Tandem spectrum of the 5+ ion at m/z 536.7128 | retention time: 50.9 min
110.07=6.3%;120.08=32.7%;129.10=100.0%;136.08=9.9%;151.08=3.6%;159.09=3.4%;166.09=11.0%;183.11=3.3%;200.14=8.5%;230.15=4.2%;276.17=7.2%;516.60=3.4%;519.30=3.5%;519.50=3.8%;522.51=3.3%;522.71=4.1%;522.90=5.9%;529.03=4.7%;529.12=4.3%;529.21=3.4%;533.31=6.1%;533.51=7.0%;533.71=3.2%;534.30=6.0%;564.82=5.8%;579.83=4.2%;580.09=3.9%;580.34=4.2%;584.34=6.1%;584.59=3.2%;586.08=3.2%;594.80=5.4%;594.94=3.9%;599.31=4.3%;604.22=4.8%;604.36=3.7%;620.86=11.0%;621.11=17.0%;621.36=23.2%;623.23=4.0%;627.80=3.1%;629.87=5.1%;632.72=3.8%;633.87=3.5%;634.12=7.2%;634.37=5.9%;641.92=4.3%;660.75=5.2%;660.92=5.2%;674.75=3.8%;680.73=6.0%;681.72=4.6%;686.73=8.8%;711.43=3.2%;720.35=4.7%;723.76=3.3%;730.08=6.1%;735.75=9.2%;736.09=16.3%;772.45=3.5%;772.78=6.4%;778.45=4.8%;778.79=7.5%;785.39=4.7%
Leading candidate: AKFKFPGRQKIHISKKWGFTKF
Confidence: 90%
Modifications: none | Molecular formula: C131H199N35O26 | Calculated mass: 2678.5326 Da | Mass error: -1.8 ppm | Intensity explained: 37% | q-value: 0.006 | Order not fixed by the main ion series: P6-H12, S14-K16, W17-K21
Interpreted peaks:
* 110.07 = imm(H)
* 120.08 = imm(F)
* 159.09 = imm(W)
* 166.09 = y1
* 183.11 = b2-17
* 200.14 = b2
* 276.17 = y2-18
* 522.51 = y21^5+
* 522.71 = y21^5+ isotope
* 522.90 = y21^5+ 2nd isotope
* 533.31 = parent-17^5+
* 533.51 = parent-17^5+ isotope
* 564.82 = y9^2+
* 604.36 = b5-18
* 621.36 = y10^2+
* 686.73 = y17^3+
* 735.75 = y18^3+
* 736.09 = y18^3+ isotope
* 778.45 = y19^3+
* 778.79 = y19^3+ isotope
* 785.39 = y6

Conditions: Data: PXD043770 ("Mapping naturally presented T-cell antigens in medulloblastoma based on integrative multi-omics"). Taxonomy: Homo sapiens. Which protease was used? None; the peptides were measured undigested. Fragmentation was carried out by HCD, with Orbitrap Fusion Lumos as the instrument.